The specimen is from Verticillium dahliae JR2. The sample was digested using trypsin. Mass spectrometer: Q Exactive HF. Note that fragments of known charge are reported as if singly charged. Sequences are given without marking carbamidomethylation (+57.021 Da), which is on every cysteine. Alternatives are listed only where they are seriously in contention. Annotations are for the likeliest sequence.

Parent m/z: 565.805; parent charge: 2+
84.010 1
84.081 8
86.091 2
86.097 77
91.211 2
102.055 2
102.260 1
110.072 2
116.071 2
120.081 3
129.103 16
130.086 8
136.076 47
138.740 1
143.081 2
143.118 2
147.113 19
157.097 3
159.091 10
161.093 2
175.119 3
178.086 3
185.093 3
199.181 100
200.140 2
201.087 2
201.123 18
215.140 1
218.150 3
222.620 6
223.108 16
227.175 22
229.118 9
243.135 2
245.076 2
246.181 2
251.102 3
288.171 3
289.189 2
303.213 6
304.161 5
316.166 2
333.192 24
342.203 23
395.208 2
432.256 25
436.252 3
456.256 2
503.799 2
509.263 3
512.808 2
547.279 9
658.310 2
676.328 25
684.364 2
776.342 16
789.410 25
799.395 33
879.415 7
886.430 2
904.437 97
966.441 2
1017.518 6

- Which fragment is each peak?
  immonium K-NH3 at 84.081 | immonium L/I at 86.097 | immonium E at 102.055 | y1-H2O at 129.103 | y1-NH3 at 130.086 | y1 at 147.113 | a2 at 199.181 | ID-CO internal at 201.123 | IE-CO internal at 215.140 | b2 at 227.175 | ID internal at 229.118 | IE internal at 243.135 | ED internal at 245.076 | y2 at 303.213 | b3 at 342.203 | y6 2+ at 395.208 | y3 at 432.256 | y8 2+ at 509.263 | y4 at 547.279 | y5-H2O at 658.310 | y5 at 676.328 | y6 at 789.410 | y7-H2O at 886.430 | y7 at 904.437 | y8 at 1017.518

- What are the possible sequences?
  LIDIEDERK
Assignment confidence: firm, 99%

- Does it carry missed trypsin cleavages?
  It contains 1, located after R8.

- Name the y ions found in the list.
  y1, y2, y3, y4, y5, y6, y7 and y8.

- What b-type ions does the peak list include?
  b2 and b3.

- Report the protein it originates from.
  40S ribosomal protein S6 (BJF96_g298, A0A366NXJ3), residues 15 to 23.